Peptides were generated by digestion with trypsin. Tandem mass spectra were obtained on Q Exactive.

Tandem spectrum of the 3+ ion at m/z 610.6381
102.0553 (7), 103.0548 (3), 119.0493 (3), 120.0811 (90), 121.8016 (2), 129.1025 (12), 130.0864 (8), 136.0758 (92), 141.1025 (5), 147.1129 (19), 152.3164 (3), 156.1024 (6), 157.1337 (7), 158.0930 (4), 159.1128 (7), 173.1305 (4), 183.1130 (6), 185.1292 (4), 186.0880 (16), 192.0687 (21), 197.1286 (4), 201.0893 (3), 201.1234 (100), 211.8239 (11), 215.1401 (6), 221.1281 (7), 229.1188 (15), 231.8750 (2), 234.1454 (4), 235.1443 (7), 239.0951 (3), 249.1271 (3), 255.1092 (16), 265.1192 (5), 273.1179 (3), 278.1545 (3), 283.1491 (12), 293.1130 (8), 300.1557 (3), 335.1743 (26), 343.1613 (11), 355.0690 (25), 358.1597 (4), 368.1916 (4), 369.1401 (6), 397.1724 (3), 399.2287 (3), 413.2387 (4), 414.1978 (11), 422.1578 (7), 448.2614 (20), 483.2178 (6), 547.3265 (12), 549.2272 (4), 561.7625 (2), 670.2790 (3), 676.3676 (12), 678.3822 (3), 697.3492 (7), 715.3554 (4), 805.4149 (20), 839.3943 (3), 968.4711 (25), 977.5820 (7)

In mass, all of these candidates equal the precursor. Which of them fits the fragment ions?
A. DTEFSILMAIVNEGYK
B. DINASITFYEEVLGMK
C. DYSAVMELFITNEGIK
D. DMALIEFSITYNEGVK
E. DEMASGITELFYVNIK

Result: B, DINASITFYEEVLGMK. Ion types: b and y; matched: 1 for A, 12 for B, 2 for C, 1 for D and 1 for E.

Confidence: 99%
Identified fragments: 102.0553 is immonium E; 120.0811 is immonium F; 129.1025 is y1-H2O; 130.0864 is y1-NH3; 136.0758 is immonium Y; 147.1129 is y1; 158.0930 is int NA-CO; 186.0880 is int NA; 197.1286 is int IT-H2O; 201.1234 is a2; 215.1401 is int IT; 229.1188 is b2; 255.1092 is int NAS-H2O; 265.1192 is int YE-CO; 273.1179 is int NAS; 278.1545 is y2; 293.1130 is int YE; 335.1743 is y3; 343.1613 is b3; 358.1597 is int EEV; 397.1724 is b4-NH3; 414.1978 is b4; 422.1578 is int YEE; 448.2614 is y4; 483.2178 is b5-H2O; 547.3265 is y5; 676.3676 is y6; 697.3492 is b7-H2O; 715.3554 is b7; 805.4149 is y7; 968.4711 is y8